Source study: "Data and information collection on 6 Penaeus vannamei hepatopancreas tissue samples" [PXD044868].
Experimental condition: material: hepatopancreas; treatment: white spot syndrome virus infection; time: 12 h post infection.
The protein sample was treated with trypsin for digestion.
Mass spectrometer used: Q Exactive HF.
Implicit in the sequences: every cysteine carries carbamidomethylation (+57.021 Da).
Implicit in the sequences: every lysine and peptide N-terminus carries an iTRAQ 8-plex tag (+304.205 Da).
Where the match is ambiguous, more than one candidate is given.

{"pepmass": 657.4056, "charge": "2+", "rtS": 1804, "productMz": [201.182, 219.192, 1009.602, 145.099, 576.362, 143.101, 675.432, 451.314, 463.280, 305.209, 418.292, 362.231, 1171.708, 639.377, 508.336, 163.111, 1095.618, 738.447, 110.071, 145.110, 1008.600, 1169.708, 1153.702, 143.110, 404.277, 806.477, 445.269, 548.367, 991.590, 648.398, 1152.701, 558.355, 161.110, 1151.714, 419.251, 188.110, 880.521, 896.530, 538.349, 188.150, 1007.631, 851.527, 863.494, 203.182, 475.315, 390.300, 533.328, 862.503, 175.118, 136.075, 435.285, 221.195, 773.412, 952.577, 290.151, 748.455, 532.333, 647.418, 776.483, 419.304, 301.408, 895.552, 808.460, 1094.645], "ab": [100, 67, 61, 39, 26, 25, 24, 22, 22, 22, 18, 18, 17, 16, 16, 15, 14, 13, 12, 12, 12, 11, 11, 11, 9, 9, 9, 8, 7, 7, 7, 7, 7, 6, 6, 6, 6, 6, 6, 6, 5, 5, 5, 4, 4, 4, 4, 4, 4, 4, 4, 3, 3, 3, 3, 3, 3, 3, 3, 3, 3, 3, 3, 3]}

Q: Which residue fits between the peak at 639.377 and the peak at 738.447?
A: Observed 99.070, residue mass 99.068, matched to valine (V).

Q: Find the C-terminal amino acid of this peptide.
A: K, that is, lysine.

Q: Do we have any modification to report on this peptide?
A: No, none to report.

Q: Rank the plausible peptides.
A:
1. GTIVMGK - 99%

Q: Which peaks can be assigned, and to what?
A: y1 at 451.314 | y2 at 508.336 | y3 at 639.377 | y4 at 738.447 | y5 at 851.527 | y6 at 952.577 | b1 at 362.231 | b2 at 463.280 | b3 at 576.362 | b4 at 675.432 | b5 at 806.477 | b6 at 863.494 | b2-18 at 445.269 | b3-18 at 558.355 | a2 at 435.285 | a3 at 548.367 | parent-18^2 at 648.398 | intact tag at 305.209

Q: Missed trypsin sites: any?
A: It has none.

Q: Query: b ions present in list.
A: b1, b2, b3, b4, b5 and b6.

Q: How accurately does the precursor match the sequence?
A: Using the theoretical m/z of 657.4072, one obtains an error of -2.4 ppm.